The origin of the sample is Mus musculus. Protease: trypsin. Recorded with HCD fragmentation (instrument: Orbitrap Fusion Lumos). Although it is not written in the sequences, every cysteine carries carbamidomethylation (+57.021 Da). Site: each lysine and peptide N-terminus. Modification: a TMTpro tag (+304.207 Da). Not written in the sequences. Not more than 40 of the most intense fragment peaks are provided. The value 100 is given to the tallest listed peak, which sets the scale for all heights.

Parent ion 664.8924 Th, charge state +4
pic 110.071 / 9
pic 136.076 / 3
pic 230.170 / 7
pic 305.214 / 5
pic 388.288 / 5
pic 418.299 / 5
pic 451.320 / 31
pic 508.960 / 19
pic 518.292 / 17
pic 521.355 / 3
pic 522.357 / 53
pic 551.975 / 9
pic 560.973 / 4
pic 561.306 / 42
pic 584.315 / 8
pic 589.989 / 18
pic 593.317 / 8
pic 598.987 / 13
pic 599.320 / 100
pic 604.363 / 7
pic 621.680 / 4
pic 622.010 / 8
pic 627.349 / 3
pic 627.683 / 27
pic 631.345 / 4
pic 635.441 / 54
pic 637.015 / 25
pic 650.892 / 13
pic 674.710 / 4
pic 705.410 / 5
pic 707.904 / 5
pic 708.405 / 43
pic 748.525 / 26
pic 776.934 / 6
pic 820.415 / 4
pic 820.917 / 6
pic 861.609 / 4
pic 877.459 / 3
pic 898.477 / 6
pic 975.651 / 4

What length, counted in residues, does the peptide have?
Its length is 15 residues.

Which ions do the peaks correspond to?
451.32 = y1+; 522.36 = y2+; 635.44 = y3+; 748.53 = y4+; 861.61 = y5+; 975.65 = y6+; 418.30 = b1+; 604.36 = b3+; 705.41 = b4+; 650.89 = b6++; 708.41 = b7++; 776.93 = b8++; 518.29 = b8+++; 561.31 = b9+++; 898.48 = b10++; 599.32 = b10+++; 637.02 = b11+++; 674.71 = b12+++; 110.07 = immonium H; 136.08 = immonium Y; 305.21 = whole tag

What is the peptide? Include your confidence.
1. LGETYKDHENIIIAK 0.99

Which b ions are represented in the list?
b1, b3, b4, b6, b7, b8, b9, b10, b11 and b12.

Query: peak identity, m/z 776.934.
The ion b8++ gives the peak at m/z 776.934; it corresponds to the first 8 residues (LGETYKDH), charge 2+.

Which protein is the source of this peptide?
Protein disulfide-isomerase (P4hb, P09103), residues 412 to 426.

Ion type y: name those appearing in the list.
y1, y2, y3, y4, y5 and y6.